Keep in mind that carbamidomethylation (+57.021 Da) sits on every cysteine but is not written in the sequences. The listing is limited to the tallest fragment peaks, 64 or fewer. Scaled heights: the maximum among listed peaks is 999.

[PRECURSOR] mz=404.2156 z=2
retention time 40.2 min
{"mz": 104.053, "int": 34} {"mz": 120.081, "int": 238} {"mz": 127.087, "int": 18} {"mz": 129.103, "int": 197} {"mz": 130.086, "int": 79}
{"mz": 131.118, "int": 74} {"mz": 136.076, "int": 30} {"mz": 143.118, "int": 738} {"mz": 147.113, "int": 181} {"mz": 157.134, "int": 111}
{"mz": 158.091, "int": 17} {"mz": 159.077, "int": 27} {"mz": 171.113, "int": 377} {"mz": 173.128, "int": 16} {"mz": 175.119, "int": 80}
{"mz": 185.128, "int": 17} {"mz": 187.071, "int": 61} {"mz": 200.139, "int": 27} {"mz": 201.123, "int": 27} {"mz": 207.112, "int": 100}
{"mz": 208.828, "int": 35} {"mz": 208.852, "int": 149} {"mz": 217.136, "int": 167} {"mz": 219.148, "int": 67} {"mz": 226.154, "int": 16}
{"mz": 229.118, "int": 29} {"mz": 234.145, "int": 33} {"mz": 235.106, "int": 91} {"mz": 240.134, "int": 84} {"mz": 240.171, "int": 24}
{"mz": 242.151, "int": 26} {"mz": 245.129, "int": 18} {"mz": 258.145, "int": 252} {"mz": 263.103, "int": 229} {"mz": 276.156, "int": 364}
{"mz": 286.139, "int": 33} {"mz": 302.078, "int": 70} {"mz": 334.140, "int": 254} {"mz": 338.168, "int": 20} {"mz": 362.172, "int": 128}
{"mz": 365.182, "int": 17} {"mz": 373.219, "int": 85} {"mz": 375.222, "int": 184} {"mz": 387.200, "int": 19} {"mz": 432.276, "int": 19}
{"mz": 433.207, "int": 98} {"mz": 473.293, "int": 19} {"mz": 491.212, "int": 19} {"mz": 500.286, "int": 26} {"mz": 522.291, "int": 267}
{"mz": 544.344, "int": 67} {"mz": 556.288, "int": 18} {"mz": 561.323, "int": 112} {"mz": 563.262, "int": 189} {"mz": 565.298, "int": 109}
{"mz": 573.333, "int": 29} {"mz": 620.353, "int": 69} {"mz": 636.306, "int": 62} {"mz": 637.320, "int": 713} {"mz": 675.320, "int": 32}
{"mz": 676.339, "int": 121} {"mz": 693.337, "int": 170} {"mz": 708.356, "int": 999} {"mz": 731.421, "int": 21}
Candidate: VADFVEK
Match confidence: 0.99
Modified residues: none
Formula: C37H58N8O12
Monoisotopic mass: 806.4174 Da
Mass error: -1.0 ppm
Explained intensity: 70%
Bonds covered: 6 of 6
Order not shown by the fragments: none
Ions assigned:
mz,ion
708.356,y6
143.118,a2
637.320,y5
171.113,b2
276.156,y2
522.291,y4
334.140,internal ADF
258.145,a3
120.081,Imm-F
263.103,internal DF
129.103,y1-18
375.222,y3
147.113,y1
362.172,internal DFV
433.207,b4
235.106,internal DF-28
130.086,y1-17
187.071,internal AD
286.139,b3
229.118,internal VE
201.123,internal VE-28
159.077,internal AD-28
491.212,internal DFVE

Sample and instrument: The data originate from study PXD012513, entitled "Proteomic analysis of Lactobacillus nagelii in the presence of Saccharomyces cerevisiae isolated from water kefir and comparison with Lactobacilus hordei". Enzymatic digestion was performed using trypsin. Instrument used: Q Exactive HF. Fragmentation used: HCD.